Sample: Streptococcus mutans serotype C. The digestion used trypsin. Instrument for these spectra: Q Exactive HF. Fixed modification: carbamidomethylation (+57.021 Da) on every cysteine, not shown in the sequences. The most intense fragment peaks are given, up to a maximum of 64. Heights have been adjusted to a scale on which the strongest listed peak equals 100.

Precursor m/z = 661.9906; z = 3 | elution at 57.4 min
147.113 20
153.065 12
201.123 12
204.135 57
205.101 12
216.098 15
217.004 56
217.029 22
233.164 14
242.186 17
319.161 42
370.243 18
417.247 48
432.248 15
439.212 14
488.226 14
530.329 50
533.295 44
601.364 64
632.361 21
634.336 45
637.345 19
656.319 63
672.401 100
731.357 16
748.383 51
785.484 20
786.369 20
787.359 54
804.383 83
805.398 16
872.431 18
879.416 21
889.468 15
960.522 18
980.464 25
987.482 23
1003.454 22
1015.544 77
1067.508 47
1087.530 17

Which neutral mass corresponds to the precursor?
1982.950 Da, which is the difference m/z − 1.00728 multiplied by 3.

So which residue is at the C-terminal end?
Lysine, i.e. K.

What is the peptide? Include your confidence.
QGYRPAMISTMNTTLDGK [0.99]

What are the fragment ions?
147.113 (y1), 201.123 (int IS), 204.135 (y2), 216.098 (int NT), 319.161 (y3), 432.248 (y4), 488.226 (b4-NH3), 533.295 (y5), 634.336 (y6), 656.319 (y12^2), 731.357 (y7-NH3), 748.383 (y7), 786.369 (b7-H2O), 787.359 (b7-NH3), 804.383 (b7), 879.416 (y8), 980.464 (y9), 987.482 (b9-NH3), 1067.508 (y10), 1087.530 (b10-H2O)